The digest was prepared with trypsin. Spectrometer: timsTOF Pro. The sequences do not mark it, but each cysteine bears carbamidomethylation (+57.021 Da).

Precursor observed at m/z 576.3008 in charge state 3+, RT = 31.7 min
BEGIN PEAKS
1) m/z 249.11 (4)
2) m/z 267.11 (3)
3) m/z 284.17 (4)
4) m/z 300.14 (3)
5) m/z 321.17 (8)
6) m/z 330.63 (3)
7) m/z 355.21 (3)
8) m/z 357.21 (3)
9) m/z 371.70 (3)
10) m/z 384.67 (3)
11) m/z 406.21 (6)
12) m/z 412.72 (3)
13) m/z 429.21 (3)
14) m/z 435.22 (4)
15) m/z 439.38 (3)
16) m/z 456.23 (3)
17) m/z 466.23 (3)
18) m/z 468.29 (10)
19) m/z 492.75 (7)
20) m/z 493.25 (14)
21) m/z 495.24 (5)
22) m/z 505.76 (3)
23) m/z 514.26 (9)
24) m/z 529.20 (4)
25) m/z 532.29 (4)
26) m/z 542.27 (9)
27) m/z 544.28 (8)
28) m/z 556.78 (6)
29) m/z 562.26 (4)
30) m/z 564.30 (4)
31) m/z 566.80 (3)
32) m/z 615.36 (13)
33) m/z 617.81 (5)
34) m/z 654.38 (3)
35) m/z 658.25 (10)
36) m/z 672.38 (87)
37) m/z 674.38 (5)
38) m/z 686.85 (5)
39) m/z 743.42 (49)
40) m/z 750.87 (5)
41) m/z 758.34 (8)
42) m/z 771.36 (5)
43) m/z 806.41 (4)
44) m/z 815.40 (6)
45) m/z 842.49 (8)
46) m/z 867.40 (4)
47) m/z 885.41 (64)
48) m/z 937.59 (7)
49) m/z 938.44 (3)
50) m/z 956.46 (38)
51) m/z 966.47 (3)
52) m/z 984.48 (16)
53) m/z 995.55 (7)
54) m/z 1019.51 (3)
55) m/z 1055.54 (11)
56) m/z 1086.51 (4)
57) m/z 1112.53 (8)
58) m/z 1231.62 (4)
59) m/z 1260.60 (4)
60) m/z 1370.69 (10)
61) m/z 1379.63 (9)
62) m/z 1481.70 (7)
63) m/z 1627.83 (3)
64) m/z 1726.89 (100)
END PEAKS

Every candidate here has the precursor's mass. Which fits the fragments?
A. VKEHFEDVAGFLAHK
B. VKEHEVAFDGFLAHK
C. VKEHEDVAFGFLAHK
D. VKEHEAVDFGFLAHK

Answer: A

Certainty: 0.99
Annotated peaks: 284.17 y2; 321.17 b5++; 355.21 y3; 357.21 b3; 468.29 y4; 492.75 b8++; 529.20 int(HFED); 542.27 int(KEHF); 556.78 b10++; 615.36 y5; 672.38 y6; 686.85 b12++; 743.42 y7; 842.49 y8; 867.40 b7-H2O; 885.41 b7; 966.47 b8-H2O; 984.48 b8; 1112.53 b10; 1370.69 y12; 1481.70 y13-H2O; 1627.83 y14; 1726.89 p